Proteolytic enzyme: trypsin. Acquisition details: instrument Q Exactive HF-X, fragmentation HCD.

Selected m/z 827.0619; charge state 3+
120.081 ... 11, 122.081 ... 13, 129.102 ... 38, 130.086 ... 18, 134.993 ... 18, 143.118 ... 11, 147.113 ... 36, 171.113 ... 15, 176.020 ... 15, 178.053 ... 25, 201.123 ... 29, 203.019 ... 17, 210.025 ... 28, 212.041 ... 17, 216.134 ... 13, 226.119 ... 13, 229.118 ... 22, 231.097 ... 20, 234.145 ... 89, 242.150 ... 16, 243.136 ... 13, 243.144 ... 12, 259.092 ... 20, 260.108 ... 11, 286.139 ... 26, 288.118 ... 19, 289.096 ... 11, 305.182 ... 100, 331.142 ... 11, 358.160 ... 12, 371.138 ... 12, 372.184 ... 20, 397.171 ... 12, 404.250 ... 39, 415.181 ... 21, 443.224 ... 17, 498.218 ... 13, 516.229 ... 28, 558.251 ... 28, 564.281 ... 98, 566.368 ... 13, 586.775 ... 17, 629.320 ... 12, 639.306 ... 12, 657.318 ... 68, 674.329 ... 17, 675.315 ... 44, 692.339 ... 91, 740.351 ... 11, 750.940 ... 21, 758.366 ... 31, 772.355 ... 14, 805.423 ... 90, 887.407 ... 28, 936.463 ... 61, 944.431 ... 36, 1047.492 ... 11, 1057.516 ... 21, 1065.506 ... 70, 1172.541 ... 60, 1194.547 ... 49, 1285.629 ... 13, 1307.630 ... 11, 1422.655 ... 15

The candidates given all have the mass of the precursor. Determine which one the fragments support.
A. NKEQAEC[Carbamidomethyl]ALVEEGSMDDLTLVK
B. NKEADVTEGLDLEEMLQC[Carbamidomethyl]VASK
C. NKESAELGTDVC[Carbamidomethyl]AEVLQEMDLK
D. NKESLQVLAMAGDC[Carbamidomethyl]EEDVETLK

NKEADVTEGLDLEEMLQC[Carbamidomethyl]VASK (B). Matching b and y ions: 3 for A, 25 for B, 3 for C and 3 for D.

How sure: 99%
Explained peaks:
y1+	147.113
y2+	234.145
y3+	305.182
y4+	404.250
y5+	564.281
y6+	692.339
y7+	805.423
y8+	936.463
y9+	1065.506
y10+	1194.547
y11+	1307.630
y12+	1422.655
b2+	243.144
b3+	372.184
b4+	443.224
b5+	558.251
b6+	657.318
b7+	758.366
b8+	887.407
b9+	944.431
b10+	1057.516
b11+	1172.541
b11++	586.775
b12+	1285.629
b14++	772.355
y1-H2O+	129.102
y1-NH3+	130.086
y2-H2O+	216.134
y6-H2O+	674.329
y6-NH3+	675.315
y9-H2O+	1047.492
b2-NH3+	226.119
b6-H2O+	639.306
b7-H2O+	740.351
a6+	629.320
internal-GL-CO	143.118
internal-GL	171.113
internal-VT	201.123
internal-LD	229.118
internal-TE	231.097
internal-LQ	242.150
internal-LE	243.136
internal-EE	259.092
internal-C[Carbamidomethyl]V	260.108
internal-ADV	286.139
internal-TEG	288.118
internal-QC[Carbamidomethyl]	289.096
internal-C[Carbamidomethyl]VA	331.142
internal-DLE	358.160
internal-EADV	415.181